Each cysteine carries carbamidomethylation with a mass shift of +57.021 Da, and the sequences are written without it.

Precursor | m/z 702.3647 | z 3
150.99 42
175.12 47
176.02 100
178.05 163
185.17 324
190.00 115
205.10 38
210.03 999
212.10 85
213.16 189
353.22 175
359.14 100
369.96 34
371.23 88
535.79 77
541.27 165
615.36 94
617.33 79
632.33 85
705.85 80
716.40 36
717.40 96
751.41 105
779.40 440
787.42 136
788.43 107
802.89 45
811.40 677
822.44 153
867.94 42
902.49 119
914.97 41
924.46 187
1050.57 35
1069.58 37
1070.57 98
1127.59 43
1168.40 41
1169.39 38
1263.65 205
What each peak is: 175.12 is y_1 +R; 615.36 is y_7; 787.42 is y_9 +GD; 924.46 is y_10 +H; 1263.65 is y_13 +PEI; 632.33 is y_13^2; 705.85 is y_14^2 +M[+15.9949]; 811.40 is y_16^2 +PN; 867.94 is y_17^2 +I; 213.16 is b_2 +IV; 371.23 is b_4 +GT; 779.40 is y_16-64^2; 802.89 is y_16-17^2; 353.22 is b_4-18; 185.17 is a_2; 212.10 is int. PN; 359.14 is int. PNM[+15.9949]
Peptide call: IVGTIPNM[+15.9949]PEIHGDGAGVGVR
Probability: 0.90
Could also be: none close
Modified residues: oxidation on M8 | Calculated monoisotopic mass: 2104.0735 Da | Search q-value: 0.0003

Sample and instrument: For digestion, trypsin was used. Spectra were acquired on Q Exactive.